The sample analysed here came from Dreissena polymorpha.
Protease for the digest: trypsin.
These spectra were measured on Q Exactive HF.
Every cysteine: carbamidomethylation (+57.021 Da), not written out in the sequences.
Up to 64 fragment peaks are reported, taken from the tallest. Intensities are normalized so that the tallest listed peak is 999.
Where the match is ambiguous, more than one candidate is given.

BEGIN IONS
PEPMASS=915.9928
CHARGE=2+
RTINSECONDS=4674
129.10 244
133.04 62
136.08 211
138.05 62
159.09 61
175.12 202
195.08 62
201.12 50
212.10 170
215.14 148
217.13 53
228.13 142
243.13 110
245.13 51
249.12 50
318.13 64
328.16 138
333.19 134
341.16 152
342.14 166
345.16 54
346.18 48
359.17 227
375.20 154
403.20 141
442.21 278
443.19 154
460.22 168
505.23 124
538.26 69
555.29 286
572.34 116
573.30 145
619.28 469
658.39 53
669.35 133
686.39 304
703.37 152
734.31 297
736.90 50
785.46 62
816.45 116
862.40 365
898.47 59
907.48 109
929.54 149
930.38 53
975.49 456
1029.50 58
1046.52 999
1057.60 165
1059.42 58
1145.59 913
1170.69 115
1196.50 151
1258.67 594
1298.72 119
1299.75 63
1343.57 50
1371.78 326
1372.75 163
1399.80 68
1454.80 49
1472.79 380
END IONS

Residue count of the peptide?
Length: 17 residues.

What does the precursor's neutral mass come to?
1829.971 Da, from (m/z − 1.00728) × 2.

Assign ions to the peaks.
175.12 (y1); 195.08 (b2-17); 212.10 (b2); 215.14 (int(TL)); 217.13 (int(PF-28)); 245.13 (int(PF)); 249.12 (int(FT)); 328.16 (int(PFT-18)); 341.16 (b3-18); 342.14 (b3-17); 346.18 (int(PFT)); 359.17 (b3); 403.20 (y4); 442.21 (b4-18); 443.19 (b4-17); 460.22 (b4); 555.29 (b5-18); 573.30 (b5); 619.28 (y6); 658.39 (a6); 669.35 (b6-17); 686.39 (b6); 734.31 (y7); 736.90 (y14^2); 785.46 (b7); 862.40 (y8); 907.48 (precursor-17^2); 975.49 (y9); 1029.50 (y10-17); 1046.52 (y10); 1145.59 (y11); 1258.67 (y12); 1454.80 (y14-18); 1472.79 (y14)

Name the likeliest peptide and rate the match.
NPFTLLVALKDSENGGR
How sure: 99%